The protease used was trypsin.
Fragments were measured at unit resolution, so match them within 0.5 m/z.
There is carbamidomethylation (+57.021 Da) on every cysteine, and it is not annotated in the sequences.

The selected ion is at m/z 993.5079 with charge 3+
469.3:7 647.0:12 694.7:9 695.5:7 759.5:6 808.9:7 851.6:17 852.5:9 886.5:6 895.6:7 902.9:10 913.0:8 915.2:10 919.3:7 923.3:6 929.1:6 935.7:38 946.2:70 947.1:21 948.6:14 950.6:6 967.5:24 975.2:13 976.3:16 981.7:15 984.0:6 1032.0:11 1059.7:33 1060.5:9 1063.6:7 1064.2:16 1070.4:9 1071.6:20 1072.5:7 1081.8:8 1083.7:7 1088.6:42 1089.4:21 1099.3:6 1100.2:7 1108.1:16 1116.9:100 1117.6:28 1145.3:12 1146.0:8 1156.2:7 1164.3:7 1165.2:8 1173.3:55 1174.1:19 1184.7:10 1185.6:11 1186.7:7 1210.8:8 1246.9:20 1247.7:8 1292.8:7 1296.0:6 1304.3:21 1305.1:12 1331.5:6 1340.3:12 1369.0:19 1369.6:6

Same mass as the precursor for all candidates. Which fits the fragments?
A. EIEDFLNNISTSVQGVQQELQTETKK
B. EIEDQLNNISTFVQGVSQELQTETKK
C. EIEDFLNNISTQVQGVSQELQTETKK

Candidate A, EIEDFLNNISTSVQGVQQELQTETKK. Compare the matched b and y ions: 15 for A, 5 for B and 12 for C.

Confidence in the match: near certain
Interpreted peaks: 694.7 [y12^2]; 851.6 [y15^2]; 902.9 [y16^2]; 946.2 [y17^2]; 950.6 [y25^3]; 975.2 [b8]; 976.3 [y8]; 1059.7 [y19^2]; 1070.4 [b9-H2O]; 1088.6 [b9]; 1116.9 [y20^2]; 1173.3 [y21^2]; 1246.9 [y22^2]; 1304.3 [y23^2]; 1331.5 [y11]; 1369.0 [y24^2]